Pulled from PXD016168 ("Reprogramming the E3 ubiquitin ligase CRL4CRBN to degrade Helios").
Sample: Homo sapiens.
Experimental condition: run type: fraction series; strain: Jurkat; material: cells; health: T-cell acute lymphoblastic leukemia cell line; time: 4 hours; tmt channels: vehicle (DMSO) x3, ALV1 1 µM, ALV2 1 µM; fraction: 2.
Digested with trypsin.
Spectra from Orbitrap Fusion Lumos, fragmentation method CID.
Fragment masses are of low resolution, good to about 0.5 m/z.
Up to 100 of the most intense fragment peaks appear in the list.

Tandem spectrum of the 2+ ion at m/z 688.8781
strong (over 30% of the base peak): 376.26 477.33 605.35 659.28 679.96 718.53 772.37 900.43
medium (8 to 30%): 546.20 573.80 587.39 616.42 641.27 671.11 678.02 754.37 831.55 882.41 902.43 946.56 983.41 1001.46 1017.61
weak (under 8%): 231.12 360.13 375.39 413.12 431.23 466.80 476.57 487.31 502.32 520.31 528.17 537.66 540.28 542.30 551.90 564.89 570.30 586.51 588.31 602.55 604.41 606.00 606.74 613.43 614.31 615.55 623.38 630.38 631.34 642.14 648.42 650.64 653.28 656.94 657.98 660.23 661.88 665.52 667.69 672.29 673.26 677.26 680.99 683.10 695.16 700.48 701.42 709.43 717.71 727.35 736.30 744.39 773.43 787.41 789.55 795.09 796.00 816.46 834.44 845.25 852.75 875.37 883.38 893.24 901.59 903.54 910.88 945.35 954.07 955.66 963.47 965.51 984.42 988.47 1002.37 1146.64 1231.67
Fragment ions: [(605.35, "y3"), (477.33, "y2"), (718.53, "y4"), (679.96, "prec-H2O++"), (772.37, "b7"), (376.26, "y1"), (659.28, "b6"), (900.43, "b8"), (1001.46, "b9"), (754.37, "b7-H2O"), (641.27, "b6-H2O"), (946.56, "y6"), (831.55, "y5"), (573.80, "y8++"), (546.20, "b5"), (882.41, "b8-H2O"), (587.39, "y3-H2O"), (1017.61, "y7"), (983.41, "b9-H2O"), (773.43, "b7 isotope"), (360.13, "b3"), (431.23, "b4"), (744.39, "a7"), (528.17, "b5-H2O"), (1146.64, "y8"), (700.48, "y4-H2O"), (631.34, "a6"), (901.59, "b8 isotope"), (231.12, "b2"), (413.12, "b4-H2O"), (642.14, "b6-H2O isotope"), (1002.37, "b9 isotope"), (660.23, "b6 isotope")]
Candidate: TEEADLLQTK[TMT6plex] - 99%
Mods: a TMT 6/10/11-plex tag on K10 | Theoretical neutral mass: 1375.7398 Da | Error: +1.4 ppm | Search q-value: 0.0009 | From protein: Structural maintenance of chromosomes protein 2 (SMC2, O95347) | Location: 723-732 | Species: Homo sapiens | Order not shown by the fragments: T1-E2